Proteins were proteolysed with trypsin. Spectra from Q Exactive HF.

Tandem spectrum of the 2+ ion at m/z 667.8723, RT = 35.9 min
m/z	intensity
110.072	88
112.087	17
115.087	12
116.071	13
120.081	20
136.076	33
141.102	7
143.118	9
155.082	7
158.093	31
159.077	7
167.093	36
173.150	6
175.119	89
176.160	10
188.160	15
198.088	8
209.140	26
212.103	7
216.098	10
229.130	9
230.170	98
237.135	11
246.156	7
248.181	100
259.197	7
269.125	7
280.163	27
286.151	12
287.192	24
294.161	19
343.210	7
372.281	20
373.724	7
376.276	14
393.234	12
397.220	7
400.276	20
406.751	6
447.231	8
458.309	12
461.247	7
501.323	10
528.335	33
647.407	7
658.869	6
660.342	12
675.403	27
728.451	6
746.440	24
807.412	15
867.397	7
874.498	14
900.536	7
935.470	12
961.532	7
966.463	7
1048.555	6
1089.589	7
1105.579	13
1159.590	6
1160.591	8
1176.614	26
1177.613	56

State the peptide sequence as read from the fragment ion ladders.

The precursor, m/z 667.8723 with charge state 2+, has neutral mass 1333.730 Da.

y series, read from the C-terminus, starting from water plus a proton (19.018):
y1 175.119: +156.101 = R
y2 246.156: +71.037 = A
y(n) 461.247: +215.091 = tentatively N + T, or Q + S, order unknown
y(n) 660.342: +199.095 = tentatively A + Q, order unknown
y(n) 807.412: +147.070 = F
y(n) 935.470: +128.058 = Q
y(n) 1048.555: +113.085 = L/I
Step from the final y ion to the whole peptide (MH+): 286.18 = G with the terminal +229.16

Start at 1.007 (a proton) and follow the b series from the N-terminus:
b1 287.192: +286.185 = G with the terminal +229.16
b2 400.276: +113.084 = L/I
b3 528.335: +128.059 = Q
b4 675.403: +147.068 = F
b5 746.440: +71.037 = A
b6 874.498: +128.058 = Q
b7 961.532: +87.034 = S
b(n) 1089.589: +128.057 = tentatively Q, or A + G, order unknown
Step from the final b ion to the whole peptide (MH+ - H2O): 227.14 = tentatively A + R, or L/I + N, or Q + V, order unknown

Reading, N- to C-terminus: [+229.1629]-GLQFAQS(128.057 Da)AR (unresolved stretches are given as masses). Mass does not tell L from I, so L stands for either.

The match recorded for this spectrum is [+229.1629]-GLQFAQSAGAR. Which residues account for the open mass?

128.057: AG, 128.059 by calculation
Whole peptide: calculated 1333.731 Da, measured 1333.730.

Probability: 0.99
Peak labels:
immonium R-NH3: 112.09
immonium F: 120.08
y1-NH3: 158.09
y1: 175.12
internal-SAG-H2O: 198.09
internal-SAG: 216.10
y2-NH3: 229.13
whole tag: 230.17
y2: 246.16
a1: 259.20
y3-NH3: 286.15
b1: 287.19
a2: 372.28
b2: 400.28
y5: 461.25
b3: 528.34
a4: 647.41
precursor-H2O^2+: 658.87
y7: 660.34
b4: 675.40
b5: 746.44
y8: 807.41
b6: 874.50
y9: 935.47
b7: 961.53
y10: 1048.56
b9: 1089.59